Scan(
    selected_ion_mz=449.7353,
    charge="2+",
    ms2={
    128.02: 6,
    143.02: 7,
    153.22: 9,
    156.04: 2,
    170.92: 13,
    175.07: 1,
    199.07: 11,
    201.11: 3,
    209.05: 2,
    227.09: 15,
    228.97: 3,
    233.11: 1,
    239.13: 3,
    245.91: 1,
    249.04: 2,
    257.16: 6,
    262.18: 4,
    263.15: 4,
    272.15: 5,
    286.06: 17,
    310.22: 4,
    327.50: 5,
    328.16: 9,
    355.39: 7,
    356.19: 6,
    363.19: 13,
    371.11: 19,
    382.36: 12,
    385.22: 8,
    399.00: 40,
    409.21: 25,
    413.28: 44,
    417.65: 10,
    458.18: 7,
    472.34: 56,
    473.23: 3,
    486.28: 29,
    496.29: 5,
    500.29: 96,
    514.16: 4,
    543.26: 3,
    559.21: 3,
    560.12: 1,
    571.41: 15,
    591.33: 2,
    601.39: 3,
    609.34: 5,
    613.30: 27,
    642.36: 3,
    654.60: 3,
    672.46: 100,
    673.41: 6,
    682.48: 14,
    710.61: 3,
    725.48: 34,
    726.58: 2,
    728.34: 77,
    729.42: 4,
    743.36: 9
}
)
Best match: GLDISGVTH
Confidence: 99%
Mods: none
Calculated monoisotopic mass: 897.4556 Da
Precursor mass error: +0.5 ppm
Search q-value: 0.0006
Taxon: Bacillus subtilis
Neutral mass: 897.456 Da
Residues the ladder does not order: G1-L2
Peak labels:
143.02: a2
153.22: b2-H2O
156.04: y1
170.92: b2
239.13: y2-H2O
257.16: y2
286.06: b3
399.00: b4
413.28: y4
486.28: b5
500.29: y5
543.26: b6
613.30: y6
642.36: b7
725.48: b8-H2O
726.58: b8-H2O iso1
728.34: y7
729.42: y7 iso1
743.36: b8

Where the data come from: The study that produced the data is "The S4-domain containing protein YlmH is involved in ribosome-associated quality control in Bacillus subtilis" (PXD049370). Species: Bacillus subtilis subsp. subtilis str. 168. Sample conditions: strain: 168; material: cells; medium: LB; extract: anti-FLAG affinity pull-down, in-gel tryptic digest. Enzyme used for proteolysis: trypsin. MS instrument: Q Exactive Plus. Expect fragment mass errors of up to 0.5 m/z.